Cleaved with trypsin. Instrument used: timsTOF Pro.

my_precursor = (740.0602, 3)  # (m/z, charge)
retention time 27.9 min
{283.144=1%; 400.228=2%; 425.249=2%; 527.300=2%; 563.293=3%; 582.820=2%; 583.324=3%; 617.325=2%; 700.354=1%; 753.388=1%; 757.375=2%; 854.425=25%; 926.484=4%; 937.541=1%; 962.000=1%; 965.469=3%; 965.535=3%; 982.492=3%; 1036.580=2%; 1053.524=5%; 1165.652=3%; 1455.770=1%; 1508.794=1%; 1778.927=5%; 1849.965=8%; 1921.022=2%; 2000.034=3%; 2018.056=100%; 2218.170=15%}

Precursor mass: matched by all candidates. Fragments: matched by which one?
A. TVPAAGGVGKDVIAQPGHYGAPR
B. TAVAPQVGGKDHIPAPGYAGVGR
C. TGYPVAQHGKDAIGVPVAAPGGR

Option: A; peptide: TVPAAGGVGKDVIAQPGHYGAPR.

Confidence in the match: very high
Fragment annotation:
mz,ion
2018.06,y21+
854.43,y8+
2218.17,precursor+
1849.97,y19+
1778.93,y18+
1053.52,y10+
2000.03,y21-H2O+
563.29,y5+
1165.65,b13+
583.32,b13++
982.49,y9+
965.47,y9-NH3+
1921.02,y20+
400.23,y4+
757.38,y7+
700.35,y6+
1508.79,y14+